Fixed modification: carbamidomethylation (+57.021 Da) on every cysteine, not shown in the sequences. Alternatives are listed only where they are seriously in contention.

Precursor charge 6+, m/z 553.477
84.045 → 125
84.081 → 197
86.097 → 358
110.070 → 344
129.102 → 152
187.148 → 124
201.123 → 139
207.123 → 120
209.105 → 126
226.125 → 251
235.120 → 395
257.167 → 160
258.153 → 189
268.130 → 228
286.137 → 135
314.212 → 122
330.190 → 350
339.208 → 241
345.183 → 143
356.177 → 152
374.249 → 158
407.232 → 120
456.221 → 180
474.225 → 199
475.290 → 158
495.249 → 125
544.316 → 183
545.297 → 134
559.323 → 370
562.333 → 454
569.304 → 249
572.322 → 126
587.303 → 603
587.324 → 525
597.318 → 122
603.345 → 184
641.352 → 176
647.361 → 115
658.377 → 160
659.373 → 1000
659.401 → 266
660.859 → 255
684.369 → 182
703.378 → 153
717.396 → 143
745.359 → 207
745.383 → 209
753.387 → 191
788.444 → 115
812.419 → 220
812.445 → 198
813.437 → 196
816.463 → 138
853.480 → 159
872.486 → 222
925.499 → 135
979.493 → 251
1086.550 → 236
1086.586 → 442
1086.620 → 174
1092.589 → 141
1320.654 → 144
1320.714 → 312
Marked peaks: immonium E-H2O = 84.045, immonium K-NH3 = 84.081, immonium L/I = 86.097, immonium H = 110.070, y1-H2O+ = 129.102, internal-LVT = 314.212, y6++ = 330.190, b3+ = 345.183, b4+ = 474.225, y4+ = 475.290, y5-H2O+ = 544.316, y5-NH3+ = 545.297, b5+ = 587.303, y6-H2O+ = 641.352, y6+ = 659.373, b6+ = 684.369, b7+ = 812.419, b8+ = 925.499, b24-NH3++ = 1320.714
Match: KTDELPQLVTLPHPNLHGPEILDVPSTVQK (probable, 90%)
Formula: C149H243N39O46
Calculated monoisotopic mass: 3314.7874 Da
Source protein: Fibronectin (FN1, P02751)
Position in protein: 2081-2110
Organism: Homo sapiens

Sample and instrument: Taxon: Homo sapiens. The peptides come from proteins digested with trypsin. Spectra were acquired on TripleTOF 5600.